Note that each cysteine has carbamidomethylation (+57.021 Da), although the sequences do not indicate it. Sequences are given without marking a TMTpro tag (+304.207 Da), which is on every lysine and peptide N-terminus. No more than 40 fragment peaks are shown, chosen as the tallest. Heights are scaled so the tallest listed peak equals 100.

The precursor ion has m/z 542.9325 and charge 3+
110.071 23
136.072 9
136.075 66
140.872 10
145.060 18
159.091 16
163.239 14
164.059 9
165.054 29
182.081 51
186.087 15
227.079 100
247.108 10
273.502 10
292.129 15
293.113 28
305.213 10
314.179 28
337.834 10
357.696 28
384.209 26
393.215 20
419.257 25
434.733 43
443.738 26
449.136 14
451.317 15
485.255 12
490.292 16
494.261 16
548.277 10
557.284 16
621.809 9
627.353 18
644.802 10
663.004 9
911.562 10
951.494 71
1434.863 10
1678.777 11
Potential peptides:
1) NAHSATTWSGQY 0.99
Monoisotopic mass: 1625.7759 Da | Precursor mass error: -0.1 ppm | Intensity explained: 57% | Species: Streptomyces avidinii | Neutral mass: 1625.776 Da
Ions assigned:
110.071 23 Imm-H
136.072 9 unknown
136.075 66 Imm-Y
140.872 10 unknown
145.060 18 int SG
159.091 16 Imm-W
163.239 14 unknown
164.059 9 unknown
165.054 29 unknown
182.081 51 y1+
186.087 15 int GQ
227.079 100 unknown
247.108 10 unknown
273.502 10 unknown
292.129 15 y2-H2O+
293.113 28 y2-NH3+
305.213 10 cleaved tag
314.179 28 b3++
337.834 10 unknown
357.696 28 b4++
384.209 26 b5-H2O++
393.215 20 b5++
419.257 25 b1+
434.733 43 b6-H2O++
443.738 26 b6++
449.136 14 unknown
451.317 15 unknown
485.255 12 b7-H2O++
490.292 16 b2+
494.261 16 b7++
548.277 10 unknown
557.284 16 unknown
621.809 9 b9-H2O++
627.353 18 b3+
644.802 10 unknown
663.004 9 unknown
911.562 10 unknown
951.494 71 unknown
1434.863 10 unknown
1678.777 11 unknown

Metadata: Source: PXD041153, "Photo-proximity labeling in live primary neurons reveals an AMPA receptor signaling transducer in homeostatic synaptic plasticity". The sample analysed here came from Rattus norvegicus. Photo-proximity labeling with antibody-conjugated flavin photocatalysts was used in live primary rat neurons to biotinylate and recover proteins near the GluA1 subunit of AMPA receptors. Enriched proteins were quantified by TMT multiplexed proteomics to find interactors, leading to a calcium sensor involved in homeostatic plasticity. Recorded for this sample: material: primary neurons. enzyme=trypsin. Spectrometer: Orbitrap Exploris 480. Multiply charged fragments may be listed at their singly charged m/z, since the data were charge-deconvoluted.